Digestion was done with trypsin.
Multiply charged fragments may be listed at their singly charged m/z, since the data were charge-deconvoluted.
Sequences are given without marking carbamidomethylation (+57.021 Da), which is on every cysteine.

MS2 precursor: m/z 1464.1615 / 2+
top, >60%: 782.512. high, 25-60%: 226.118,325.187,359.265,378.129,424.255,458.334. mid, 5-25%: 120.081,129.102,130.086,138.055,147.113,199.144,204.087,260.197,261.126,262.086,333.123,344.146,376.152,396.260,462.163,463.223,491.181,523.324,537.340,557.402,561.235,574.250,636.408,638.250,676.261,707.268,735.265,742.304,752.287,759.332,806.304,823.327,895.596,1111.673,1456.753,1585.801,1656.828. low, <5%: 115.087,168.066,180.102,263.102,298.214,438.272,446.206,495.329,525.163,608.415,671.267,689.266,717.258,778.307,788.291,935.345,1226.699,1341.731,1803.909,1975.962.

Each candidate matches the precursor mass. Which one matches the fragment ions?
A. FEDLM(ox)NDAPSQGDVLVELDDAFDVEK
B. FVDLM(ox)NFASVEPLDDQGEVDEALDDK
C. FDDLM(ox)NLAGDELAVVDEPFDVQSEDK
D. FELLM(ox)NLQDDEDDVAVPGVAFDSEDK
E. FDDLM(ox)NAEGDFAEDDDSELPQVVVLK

E: FDDLM(ox)NAEGDFAEDDDSELPQVVVLK. Matching b and y ions: 2 for A, 1 for B, 5 for C, 1 for D and 20 for E.

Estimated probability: 0.98
What each peak is:
mz,ion
147.11,y1
260.20,y2
359.27,y3
458.33,y4
557.40,y5
782.51,y7
895.60,y8
1111.67,y10
1226.70,y11
1341.73,y12
1456.75,y13
1585.80,y14
1656.83,y15
1803.91,y16
1975.96,y18
263.10,b2
378.13,b3
638.25,b5
752.29,b6
823.33,b7
129.10,y1-H2O
130.09,y1-NH3
574.25,b5-CH4SO
735.27,b6-NH3
759.33,b7-CH4SO
806.30,b7-NH3
935.35,b8-NH3
199.14,VV internal
226.12,PQ internal
261.13,LM(ox) internal
262.09,M(ox)N internal
298.21,VVV internal
325.19,PQV internal
333.12,M(ox)NA internal
344.15,DDL internal
376.15,DLM(ox) internal
424.26,PQVV internal
438.27,LPQV internal
446.21,LM(ox)NA internal
462.16,M(ox)NAE internal
491.18,DDLM(ox) internal
523.32,PQVVV internal
636.41,PQVVVL internal
120.08,Imm-F